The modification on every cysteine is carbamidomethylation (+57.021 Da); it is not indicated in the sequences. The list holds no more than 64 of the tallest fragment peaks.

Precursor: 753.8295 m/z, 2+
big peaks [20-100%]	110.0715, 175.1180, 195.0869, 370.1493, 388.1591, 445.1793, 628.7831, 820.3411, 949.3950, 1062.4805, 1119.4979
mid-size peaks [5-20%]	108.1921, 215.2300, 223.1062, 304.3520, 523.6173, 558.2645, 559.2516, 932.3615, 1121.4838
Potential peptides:
1. SYHGIEFNSCHR, very strong, 99%
Mods: only the fixed ones | Formula: C64H91N21O20S | Monoisotopic mass: 1505.6470 Da | Precursor mass error: -1.7 ppm | Explained intensity: 91% | Bonds covered: 7 of 11 | Protein match: Uncharacterized protein (BATR1942_03655, A0ABM5LV06) | Species: Bacillus atrophaeus | Stretches of unproven order: S1-Y2, F7-N8, S9-H11
Peak labels:
imm H	110.0715
y1	175.1180
HG internal	195.0869
a2	223.1062
b3-H2O	370.1493
b3	388.1591
b4	445.1793
b5	558.2645
y4	559.2516
y10^2	628.7831
y6	820.3411
y7-NH3	932.3615
y7	949.3950
y8	1062.4805
y9	1119.4979

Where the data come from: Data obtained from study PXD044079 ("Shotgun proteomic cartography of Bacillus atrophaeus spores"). Sample: Bacillus atrophaeus ATCC 9372. Recorded for this sample: strain: ATCC 9372; material: spores; extract: SDS-PAGE single band, trypsin digest. The protein sample was treated with trypsin for digestion. Measured on Q Exactive HF.